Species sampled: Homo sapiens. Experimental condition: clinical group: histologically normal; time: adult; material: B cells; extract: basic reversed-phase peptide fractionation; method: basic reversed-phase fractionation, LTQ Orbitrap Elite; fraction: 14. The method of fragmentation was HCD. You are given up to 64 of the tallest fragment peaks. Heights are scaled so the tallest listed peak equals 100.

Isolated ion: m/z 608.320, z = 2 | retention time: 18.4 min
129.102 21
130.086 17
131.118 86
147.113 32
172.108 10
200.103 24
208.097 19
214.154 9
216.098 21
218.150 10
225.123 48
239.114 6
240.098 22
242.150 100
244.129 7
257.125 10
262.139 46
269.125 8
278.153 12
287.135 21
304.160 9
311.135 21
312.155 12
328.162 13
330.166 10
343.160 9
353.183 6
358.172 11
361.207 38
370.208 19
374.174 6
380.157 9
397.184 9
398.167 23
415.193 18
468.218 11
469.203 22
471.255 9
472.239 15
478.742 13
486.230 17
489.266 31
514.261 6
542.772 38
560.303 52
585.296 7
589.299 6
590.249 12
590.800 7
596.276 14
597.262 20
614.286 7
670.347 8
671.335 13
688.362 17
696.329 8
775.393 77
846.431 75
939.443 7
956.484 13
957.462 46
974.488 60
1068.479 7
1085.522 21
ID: LQQASQAQVDK (very strong)
Elemental formula: C50H86N16O19
Explained intensity: 71%
Neutral mass: 1214.625 Da
Annotated peaks:
129.102 21 y1-18
130.086 17 y1-17
131.118 86 none
147.113 32 y1
172.108 10 internal QA-28
200.103 24 internal QA
208.097 19 none
214.154 9 a2
216.098 21 internal SQ
218.150 10 none
225.123 48 b2-17
239.114 6 none
240.098 22 none
242.150 100 b2
244.129 7 y2-18
257.125 10 internal QQ
262.139 46 y2
269.125 8 internal QAS-18
278.153 12 none
287.135 21 internal QAS
304.160 9 none
311.135 21 none
312.155 12 none
328.162 13 internal QQA
330.166 10 none
343.160 9 internal QVD
353.183 6 b3-17
358.172 11 internal ASQA
361.207 38 y3
370.208 19 b3
374.174 6 none
380.157 9 none
397.184 9 none
398.167 23 none
415.193 18 internal QQAS
468.218 11 none
469.203 22 none
471.255 9 y4-18
472.239 15 y4-17
478.742 13 y9-18(2+)
486.230 17 none
489.266 31 y4
514.261 6 none
542.772 38 y10-18(2+)
560.303 52 y5
585.296 7 none
589.299 6 none
590.249 12 none
590.800 7 none
596.276 14 none
597.262 20 none
614.286 7 none
670.347 8 y6-18
671.335 13 y6-17
688.362 17 y6
696.329 8 none
775.393 77 y7
846.431 75 y8
939.443 7 none
956.484 13 y9-18
957.462 46 y9-17
974.488 60 y9
1068.479 7 none
1085.522 21 y10-17